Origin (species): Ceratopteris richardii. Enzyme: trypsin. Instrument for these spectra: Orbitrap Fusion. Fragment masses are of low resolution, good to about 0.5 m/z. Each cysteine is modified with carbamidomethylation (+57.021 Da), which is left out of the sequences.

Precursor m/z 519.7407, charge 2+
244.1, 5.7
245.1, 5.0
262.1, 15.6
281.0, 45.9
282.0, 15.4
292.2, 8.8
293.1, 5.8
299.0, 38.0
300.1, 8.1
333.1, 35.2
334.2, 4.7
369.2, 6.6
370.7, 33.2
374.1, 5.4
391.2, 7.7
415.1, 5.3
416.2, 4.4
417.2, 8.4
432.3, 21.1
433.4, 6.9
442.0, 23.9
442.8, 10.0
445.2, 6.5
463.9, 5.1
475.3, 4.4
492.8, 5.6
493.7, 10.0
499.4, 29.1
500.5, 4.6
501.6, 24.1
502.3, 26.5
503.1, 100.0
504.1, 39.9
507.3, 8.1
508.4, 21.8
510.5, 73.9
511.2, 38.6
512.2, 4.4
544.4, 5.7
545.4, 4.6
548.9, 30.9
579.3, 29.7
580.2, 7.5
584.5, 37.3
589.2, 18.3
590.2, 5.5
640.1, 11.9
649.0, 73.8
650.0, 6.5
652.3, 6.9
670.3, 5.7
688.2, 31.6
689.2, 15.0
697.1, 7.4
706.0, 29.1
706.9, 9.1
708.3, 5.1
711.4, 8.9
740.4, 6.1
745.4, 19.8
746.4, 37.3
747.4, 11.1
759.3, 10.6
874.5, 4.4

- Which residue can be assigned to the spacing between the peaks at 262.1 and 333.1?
  Taking the difference yields 71.0, in agreement with alanine (A), residue mass 71.0.

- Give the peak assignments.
  244.1 y2-H2O+; 262.1 y2+; 333.1 y3+; 415.1 y4-NH3+; 432.3 y4+; 433.4 y4+ iso1; 442.0 b4-H2O+; 510.5 precursor-H2O++; 579.3 y5+; 580.2 y5+ iso1; 589.2 b5-H2O+; 688.2 b6-H2O+; 689.2 b6-H2O+ iso1; 708.3 y6+; 759.3 b7-H2O+; 874.5 b8-H2O+

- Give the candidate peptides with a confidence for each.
  ESNEFVADK (prob. 99%)

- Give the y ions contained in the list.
  y2, y3, y4, y5 and y6.

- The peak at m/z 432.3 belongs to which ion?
  The identity of the m/z 432.3 peak is y4+: the last 4 residues (VADK), charge 1+.

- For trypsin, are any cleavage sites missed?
  Missed cleavages: none.

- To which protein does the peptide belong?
  Cytosolic triosephosphate isomerase (KP509_34G073300, A0A8T2QML5), residues 105 to 113.